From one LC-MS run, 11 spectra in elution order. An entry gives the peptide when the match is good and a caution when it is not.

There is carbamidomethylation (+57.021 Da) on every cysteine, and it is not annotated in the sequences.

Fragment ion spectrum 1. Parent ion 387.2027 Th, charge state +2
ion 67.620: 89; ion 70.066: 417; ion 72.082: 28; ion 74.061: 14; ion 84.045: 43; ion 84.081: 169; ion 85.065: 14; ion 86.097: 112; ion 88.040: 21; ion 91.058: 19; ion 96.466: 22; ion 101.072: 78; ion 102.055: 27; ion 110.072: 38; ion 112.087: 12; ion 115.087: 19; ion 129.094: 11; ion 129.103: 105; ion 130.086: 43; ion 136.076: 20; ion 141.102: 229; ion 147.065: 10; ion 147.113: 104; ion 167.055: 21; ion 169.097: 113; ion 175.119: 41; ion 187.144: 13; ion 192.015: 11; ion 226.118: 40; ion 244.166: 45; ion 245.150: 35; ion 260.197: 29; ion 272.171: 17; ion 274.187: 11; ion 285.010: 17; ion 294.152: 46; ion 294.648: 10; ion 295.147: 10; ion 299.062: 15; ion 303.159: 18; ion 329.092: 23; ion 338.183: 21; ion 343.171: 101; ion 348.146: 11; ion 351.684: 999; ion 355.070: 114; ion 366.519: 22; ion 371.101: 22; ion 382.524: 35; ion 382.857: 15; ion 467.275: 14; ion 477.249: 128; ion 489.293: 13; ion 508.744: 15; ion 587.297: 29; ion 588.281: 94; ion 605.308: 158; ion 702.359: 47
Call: APQGCLK 80%
Interpreted peaks: 351.68 [y6++] | 70.07 [imm P] | 141.10 [a2+] | 84.08 [imm K-NH3] | 605.31 [y5+] | 477.25 [y4+] | 169.10 [b2+] | 86.10 [imm L/I] | 129.10 [y1-H2O+] | 147.11 [y1+] | 343.17 [y6-NH3++] | 588.28 [y5-NH3+] | 101.07 [imm Q] | 702.36 [y6+] | 84.05 [imm Q-NH3] | 130.09 [y1-NH3+] | 226.12 [internal PQ] | 260.20 [y2+] | 303.16 [y5++] | 294.65 [y5-NH3++]

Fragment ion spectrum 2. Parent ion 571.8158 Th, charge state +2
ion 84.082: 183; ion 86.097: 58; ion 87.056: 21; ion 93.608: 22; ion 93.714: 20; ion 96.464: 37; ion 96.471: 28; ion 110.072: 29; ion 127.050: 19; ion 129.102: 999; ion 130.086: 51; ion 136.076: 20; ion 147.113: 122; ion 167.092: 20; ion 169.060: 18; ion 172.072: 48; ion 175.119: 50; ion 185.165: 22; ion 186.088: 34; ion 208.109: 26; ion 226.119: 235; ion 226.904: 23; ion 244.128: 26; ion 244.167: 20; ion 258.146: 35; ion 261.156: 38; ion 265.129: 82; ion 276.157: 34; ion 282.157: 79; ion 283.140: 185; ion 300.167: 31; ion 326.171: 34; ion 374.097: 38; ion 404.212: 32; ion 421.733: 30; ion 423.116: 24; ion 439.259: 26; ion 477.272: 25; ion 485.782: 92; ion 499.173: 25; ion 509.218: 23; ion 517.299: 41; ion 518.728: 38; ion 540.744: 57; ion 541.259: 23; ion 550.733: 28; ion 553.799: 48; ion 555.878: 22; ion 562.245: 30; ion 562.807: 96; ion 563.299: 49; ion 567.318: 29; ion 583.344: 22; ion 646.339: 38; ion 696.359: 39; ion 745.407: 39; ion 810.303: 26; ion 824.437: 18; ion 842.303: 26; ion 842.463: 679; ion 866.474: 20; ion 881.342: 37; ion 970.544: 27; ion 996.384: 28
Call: none found

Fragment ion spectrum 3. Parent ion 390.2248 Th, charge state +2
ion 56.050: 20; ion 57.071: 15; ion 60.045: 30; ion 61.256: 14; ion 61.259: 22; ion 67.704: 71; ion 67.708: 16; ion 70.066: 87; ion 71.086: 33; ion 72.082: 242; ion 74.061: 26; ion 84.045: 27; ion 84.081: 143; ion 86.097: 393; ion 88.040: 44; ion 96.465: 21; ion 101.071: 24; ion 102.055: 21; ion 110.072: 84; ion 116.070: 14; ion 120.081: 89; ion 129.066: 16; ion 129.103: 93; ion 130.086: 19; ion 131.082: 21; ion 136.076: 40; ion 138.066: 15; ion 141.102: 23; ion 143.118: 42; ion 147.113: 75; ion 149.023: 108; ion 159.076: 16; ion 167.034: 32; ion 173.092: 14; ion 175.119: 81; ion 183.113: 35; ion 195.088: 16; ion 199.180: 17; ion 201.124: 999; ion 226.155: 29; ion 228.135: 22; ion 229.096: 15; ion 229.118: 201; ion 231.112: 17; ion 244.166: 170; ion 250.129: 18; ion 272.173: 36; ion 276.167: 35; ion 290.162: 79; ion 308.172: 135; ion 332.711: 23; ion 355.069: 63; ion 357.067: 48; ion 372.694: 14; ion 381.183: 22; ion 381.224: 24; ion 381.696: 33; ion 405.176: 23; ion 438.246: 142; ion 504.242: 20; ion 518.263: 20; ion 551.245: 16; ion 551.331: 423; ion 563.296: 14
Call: DILGHPK 95%
Interpreted peaks: 201.12 [a2+] | 551.33 [y5+] | 86.10 [imm L/I] | 229.12 [b2+] | 244.17 [y2+] | 84.08 [imm K-NH3] | 438.25 [y4+] | 308.17 [internal LGH] | 129.10 [y1-H2O+] | 70.07 [imm P] | 110.07 [imm H] | 147.11 [y1+] | 88.04 [a1+] | 276.17 [y5++] | 226.16 [y2-H2O+] | 381.22 [y3+] | 332.71 [y6++] | 130.09 [y1-NH3+] | 195.09 [internal GH]

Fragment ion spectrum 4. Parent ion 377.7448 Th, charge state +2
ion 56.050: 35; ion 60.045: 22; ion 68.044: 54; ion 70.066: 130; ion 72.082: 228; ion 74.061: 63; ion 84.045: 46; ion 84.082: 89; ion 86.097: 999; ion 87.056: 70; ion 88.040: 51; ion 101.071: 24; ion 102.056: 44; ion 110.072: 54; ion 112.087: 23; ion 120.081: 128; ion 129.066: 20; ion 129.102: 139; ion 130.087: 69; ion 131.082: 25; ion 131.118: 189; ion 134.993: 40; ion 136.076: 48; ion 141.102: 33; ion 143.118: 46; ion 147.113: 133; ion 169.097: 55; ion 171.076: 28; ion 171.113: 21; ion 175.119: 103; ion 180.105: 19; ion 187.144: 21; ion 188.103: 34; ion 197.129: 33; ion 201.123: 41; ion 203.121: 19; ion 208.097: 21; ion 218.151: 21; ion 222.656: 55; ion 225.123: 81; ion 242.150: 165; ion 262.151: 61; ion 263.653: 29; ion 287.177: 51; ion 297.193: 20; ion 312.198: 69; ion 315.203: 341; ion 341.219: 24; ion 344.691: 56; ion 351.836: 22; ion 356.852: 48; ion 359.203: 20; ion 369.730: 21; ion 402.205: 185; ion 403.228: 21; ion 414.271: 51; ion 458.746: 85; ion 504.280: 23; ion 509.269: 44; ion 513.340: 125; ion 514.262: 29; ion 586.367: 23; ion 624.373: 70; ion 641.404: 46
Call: VAAVPAVK 50%
Interpreted peaks: 72.08 [imm V] | 242.15 [b3+] | 129.10 [y1-H2O+] | 147.11 [y1+] | 70.07 [imm P] | 513.34 [y5+] | 84.08 [imm K-NH3] | 130.09 [y1-NH3+] | 414.27 [y4+] | 143.12 [a2+] | 341.22 [b4+] | 171.11 [b2+]

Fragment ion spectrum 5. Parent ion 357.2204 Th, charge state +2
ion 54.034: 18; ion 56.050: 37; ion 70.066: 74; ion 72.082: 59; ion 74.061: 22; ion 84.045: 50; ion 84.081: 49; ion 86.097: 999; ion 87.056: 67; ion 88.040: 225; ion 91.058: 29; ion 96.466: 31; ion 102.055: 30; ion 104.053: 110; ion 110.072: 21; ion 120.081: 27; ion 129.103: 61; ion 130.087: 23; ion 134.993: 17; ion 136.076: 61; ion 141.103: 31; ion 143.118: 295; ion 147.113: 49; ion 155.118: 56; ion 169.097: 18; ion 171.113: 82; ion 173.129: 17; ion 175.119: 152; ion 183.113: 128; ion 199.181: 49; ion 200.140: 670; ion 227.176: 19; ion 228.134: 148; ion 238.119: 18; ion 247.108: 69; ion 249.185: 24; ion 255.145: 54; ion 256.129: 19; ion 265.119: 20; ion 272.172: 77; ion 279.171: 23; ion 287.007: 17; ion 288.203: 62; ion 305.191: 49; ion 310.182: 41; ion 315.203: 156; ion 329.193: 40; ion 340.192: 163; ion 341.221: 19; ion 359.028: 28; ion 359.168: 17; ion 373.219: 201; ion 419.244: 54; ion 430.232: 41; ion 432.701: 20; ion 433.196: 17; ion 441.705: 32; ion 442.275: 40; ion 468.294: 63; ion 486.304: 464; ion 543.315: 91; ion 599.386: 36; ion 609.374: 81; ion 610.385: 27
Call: unidentified

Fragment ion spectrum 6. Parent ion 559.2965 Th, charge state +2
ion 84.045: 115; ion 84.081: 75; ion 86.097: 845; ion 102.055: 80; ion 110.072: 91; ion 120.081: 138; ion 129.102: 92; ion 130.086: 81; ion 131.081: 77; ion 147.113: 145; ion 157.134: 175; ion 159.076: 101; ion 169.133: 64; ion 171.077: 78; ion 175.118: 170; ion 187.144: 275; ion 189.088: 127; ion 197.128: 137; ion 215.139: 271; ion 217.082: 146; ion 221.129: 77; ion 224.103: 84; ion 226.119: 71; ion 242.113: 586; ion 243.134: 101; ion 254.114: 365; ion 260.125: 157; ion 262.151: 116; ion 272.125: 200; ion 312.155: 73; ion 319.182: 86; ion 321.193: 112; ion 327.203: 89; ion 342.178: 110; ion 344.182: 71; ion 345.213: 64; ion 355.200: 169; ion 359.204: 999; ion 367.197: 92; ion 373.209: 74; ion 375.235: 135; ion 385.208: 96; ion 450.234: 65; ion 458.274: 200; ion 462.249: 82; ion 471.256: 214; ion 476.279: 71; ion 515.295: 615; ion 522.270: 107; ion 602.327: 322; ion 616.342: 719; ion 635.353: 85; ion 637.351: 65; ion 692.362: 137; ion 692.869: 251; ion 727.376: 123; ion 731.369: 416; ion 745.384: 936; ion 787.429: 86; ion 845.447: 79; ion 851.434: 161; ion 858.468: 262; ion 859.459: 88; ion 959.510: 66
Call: ASTIGDPGKGSK 80%
Interpreted peaks: 745.38 [y8+] | 86.10 [imm L/I] | 242.11 [b3-H2O+] | 858.47 [y9+] | 471.26 [y10-H2O++] | 458.27 [y5-H2O+] | 355.20 [b4-H2O+] | 260.13 [b3+] | 147.11 [y1+] | 727.38 [y8-H2O+] | 159.08 [b2+] | 129.10 [y1-H2O+] | 130.09 [y1-NH3+] | 131.08 [a2+] | 84.08 [imm K-NH3] | 373.21 [b4+] | 476.28 [y5+] | 959.51 [y10+] | 345.21 [a4+]

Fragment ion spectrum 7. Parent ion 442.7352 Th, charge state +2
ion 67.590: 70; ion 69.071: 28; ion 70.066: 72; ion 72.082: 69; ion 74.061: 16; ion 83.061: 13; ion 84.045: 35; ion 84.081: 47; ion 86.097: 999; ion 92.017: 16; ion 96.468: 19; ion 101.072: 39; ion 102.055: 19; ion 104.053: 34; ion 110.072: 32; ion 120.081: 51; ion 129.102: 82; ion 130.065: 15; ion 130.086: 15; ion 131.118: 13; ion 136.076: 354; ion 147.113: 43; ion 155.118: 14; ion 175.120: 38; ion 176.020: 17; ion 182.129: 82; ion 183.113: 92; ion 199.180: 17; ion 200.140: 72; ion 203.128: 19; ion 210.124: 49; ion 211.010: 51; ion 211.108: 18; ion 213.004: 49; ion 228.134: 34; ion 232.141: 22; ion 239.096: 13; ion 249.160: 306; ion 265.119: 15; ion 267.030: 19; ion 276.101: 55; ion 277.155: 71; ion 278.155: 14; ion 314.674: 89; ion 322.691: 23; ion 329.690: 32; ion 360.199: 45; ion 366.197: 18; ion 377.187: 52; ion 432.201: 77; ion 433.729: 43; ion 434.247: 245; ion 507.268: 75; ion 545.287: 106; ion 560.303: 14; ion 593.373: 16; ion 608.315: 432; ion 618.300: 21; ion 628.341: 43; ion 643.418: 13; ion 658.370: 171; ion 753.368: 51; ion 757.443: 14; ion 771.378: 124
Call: IYTFQGR 95%
Interpreted peaks: 86.10 [imm L/I] | 608.32 [y5+] | 136.08 [imm Y] | 249.16 [a2+] | 771.38 [y6+] | 507.27 [y4+] | 277.16 [b2+] | 377.19 [y6-H2O++] | 120.08 [imm F] | 753.37 [y6-H2O+] | 360.20 [y3+] | 433.73 [precursor-H2O++] | 101.07 [imm Q] | 175.12 [y1+] | 84.05 [imm Q-NH3] | 232.14 [y2+] | 74.06 [imm T] | 265.12 [internal YT]

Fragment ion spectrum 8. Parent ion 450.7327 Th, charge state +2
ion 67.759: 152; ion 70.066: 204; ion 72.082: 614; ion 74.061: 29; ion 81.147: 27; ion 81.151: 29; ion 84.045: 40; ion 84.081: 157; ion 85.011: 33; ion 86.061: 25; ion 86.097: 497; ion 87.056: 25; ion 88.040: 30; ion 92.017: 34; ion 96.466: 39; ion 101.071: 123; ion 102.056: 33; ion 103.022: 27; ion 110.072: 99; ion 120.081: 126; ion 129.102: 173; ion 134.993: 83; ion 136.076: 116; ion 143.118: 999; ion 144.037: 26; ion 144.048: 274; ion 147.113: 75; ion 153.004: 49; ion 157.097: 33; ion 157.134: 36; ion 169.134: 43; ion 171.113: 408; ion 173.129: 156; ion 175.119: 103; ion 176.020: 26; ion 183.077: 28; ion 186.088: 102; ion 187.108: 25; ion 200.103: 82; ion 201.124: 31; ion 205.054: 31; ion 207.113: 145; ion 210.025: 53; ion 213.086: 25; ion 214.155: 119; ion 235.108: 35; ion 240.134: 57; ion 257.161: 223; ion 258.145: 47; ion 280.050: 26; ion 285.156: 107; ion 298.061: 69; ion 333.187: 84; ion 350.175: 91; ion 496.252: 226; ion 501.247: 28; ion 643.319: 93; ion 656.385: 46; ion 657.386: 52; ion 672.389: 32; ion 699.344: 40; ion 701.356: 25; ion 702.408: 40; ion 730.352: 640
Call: AVSFYSAR 70%
Interpreted peaks: 143.12 [a2+] | 730.35 [y6+] | 72.08 [imm V] | 171.11 [b2+] | 496.25 [y4+] | 207.11 [internal SF-CO] | 120.08 [imm F] | 136.08 [imm Y] | 175.12 [y1+] | 643.32 [y5+] | 333.19 [y3+] | 240.13 [b3-H2O+] | 258.15 [b3+] | 235.11 [internal SF] | 187.11 [internal VS]

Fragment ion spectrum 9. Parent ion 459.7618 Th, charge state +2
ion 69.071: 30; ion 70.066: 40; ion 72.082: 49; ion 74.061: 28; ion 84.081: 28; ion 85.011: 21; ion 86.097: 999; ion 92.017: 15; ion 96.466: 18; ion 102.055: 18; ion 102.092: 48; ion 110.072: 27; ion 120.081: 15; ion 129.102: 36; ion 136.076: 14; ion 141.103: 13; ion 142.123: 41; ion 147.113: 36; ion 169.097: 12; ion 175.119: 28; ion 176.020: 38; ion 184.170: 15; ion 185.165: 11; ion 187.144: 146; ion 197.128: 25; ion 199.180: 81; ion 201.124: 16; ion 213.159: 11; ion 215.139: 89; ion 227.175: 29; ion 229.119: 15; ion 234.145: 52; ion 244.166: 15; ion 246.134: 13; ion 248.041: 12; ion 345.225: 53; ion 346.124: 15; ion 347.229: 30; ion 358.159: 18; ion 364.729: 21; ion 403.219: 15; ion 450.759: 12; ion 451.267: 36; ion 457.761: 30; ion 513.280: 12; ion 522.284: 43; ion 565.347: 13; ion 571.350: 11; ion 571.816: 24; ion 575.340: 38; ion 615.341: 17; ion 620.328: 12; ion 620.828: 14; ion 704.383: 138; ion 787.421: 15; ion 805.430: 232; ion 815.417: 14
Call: ITEDLLSK 90%
Interpreted peaks: 86.10 [imm L/I] | 805.43 [y7+] | 187.14 [a2+] | 704.38 [y6+] | 215.14 [b2+] | 199.18 [internal LL-CO] | 234.15 [y2+] | 575.34 [y5+] | 147.11 [y1+] | 129.10 [y1-H2O+] | 347.23 [y3+] | 227.18 [internal LL] | 84.08 [imm K-NH3] | 74.06 [imm T] | 197.13 [b2-H2O+] | 102.06 [imm E] | 358.16 [internal EDL] | 201.12 [internal LS] | 787.42 [y7-H2O+] | 229.12 [internal DL] | 346.12 [internal TED] | 403.22 [y7++] | 450.76 [precursor-H2O++]

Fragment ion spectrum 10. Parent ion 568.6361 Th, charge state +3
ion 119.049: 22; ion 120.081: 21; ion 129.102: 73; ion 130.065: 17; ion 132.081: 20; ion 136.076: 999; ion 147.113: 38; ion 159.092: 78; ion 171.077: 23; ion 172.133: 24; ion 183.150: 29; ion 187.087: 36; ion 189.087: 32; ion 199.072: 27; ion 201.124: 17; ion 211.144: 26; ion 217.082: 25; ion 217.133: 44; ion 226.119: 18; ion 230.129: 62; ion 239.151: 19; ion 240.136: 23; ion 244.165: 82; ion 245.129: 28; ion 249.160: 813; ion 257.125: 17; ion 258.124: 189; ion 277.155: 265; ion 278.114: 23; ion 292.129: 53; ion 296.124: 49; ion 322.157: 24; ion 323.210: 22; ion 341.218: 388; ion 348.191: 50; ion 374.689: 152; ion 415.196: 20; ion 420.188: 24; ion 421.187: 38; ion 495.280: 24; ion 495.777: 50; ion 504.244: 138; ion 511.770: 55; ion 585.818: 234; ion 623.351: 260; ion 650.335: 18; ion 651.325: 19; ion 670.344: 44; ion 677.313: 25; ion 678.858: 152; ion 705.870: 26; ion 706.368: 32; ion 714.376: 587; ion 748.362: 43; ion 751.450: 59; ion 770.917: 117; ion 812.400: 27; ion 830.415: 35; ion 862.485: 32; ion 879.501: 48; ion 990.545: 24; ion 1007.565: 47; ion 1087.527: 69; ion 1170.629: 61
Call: none found

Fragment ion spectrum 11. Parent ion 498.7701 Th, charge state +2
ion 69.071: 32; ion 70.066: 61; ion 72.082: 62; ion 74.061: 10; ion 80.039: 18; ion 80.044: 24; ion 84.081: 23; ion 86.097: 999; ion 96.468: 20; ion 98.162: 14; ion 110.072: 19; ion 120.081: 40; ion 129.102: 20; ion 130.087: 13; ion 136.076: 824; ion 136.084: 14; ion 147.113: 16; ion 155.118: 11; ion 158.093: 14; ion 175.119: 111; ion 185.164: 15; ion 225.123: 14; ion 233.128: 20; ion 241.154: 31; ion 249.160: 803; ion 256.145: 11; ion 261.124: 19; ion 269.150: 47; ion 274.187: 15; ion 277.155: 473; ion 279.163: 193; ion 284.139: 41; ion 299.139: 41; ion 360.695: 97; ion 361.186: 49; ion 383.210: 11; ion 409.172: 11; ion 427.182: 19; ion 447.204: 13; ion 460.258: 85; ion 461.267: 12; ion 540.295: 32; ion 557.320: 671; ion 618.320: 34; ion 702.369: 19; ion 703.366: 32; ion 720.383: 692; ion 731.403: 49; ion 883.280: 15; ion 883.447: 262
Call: IYYPWVR 95%
Interpreted peaks: 86.10 [imm L/I] | 136.08 [imm Y] | 249.16 [a2+] | 720.38 [y5+] | 557.32 [y4+] | 277.16 [b2+] | 883.45 [y6+] | 279.16 [y4++] | 175.12 [y1+] | 360.70 [y5++] | 72.08 [imm V] | 70.07 [imm P] | 284.14 [internal PW] | 540.30 [y4-NH3+] | 233.13 [internal YP-CO] | 261.12 [internal YP] | 274.19 [y2+] | 158.09 [y1-NH3+] | 447.20 [internal YPW] | 256.15 [internal PW-CO] | 383.21 [internal PWV]

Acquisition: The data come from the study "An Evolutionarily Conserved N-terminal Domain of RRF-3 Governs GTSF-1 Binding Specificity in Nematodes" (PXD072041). Organisms in this study: Caenorhabditis briggsae and Pristionchus pacificus. Experimental condition: material: whole animals (gravid adults); genotype: wild type; treatment: IgG control (rabbit IgG); time: adult; extract: immunoprecipitation. Proteins were cut into peptides with trypsin. Acquisition details: instrument Q Exactive Plus, fragmentation HCD.